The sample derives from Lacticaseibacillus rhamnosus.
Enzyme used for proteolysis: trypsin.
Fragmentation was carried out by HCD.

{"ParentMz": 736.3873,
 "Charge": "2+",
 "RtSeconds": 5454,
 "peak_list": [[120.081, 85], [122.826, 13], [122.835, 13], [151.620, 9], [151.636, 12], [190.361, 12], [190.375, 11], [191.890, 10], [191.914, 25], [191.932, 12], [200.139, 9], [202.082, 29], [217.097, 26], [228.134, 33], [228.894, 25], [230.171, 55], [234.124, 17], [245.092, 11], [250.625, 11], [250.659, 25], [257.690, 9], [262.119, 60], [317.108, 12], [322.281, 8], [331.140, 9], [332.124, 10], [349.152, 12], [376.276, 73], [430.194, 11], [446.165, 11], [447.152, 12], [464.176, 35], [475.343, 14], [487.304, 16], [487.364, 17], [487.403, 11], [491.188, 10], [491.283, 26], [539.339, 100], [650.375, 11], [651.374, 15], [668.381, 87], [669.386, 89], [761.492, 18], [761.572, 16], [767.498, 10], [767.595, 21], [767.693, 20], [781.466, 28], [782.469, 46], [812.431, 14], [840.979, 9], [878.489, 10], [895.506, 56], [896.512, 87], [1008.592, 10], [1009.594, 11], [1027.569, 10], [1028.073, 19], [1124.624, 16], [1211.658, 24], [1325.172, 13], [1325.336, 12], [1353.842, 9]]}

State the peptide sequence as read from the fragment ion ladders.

At charge 2+, a precursor m/z of 736.3873 gives a neutral mass of 1470.760 Da.

Reading from the C-terminal end, the y series starts at water plus a proton (19.018):
y1 376.276: +357.258 = K(+229.16)
y2 539.339: +163.063 = Y
y3 668.381: +129.042 = E
y4 781.466: +113.085 = L/I
y5 895.506: +114.040 = N
y6 1008.592: +113.086 = L/I
Gap from the last y ion to MH+: 463.18 = a gap, left open

b series from the N-terminal end, starting value H+ (1.007):
b2 262.119: +261.112 = a gap consistent with F + N
b3 349.152: +87.033 = S
b4 464.176: +115.024 = D

These steps get as far as {261.112}SDLNLEYK(tmt), leaving the gaps open. Each L may be isoleucine.

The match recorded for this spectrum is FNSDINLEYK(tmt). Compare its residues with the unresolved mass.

FN accounts for the 261.112 gap (calc. 261.111).
Peptide mass: 1470.756 Da (calculated).

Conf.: 0.99
Fragment annotation: y2 = 539.339 | y3 = 668.381 | Imm-F = 120.081 | y1 = 376.276 | b2 = 262.119 | y5 = 895.506 | whole tag = 230.171 | b4 = 464.176 | internal IN = 228.134 | internal NS = 202.082 | y4 = 781.466 | a2 = 234.124 | b3 = 349.152 | b4-NH3 = 447.152 | internal NSD = 317.108 | b2-NH3 = 245.092 | internal NSDI = 430.194 | b4-H2O = 446.165 | y6 isotope = 1009.594 | y3-H2O = 650.375 | b3-NH3 = 332.124 | y5-NH3 = 878.489 | y6 = 1008.592 | b3-H2O = 331.140 | internal IN-CO = 200.139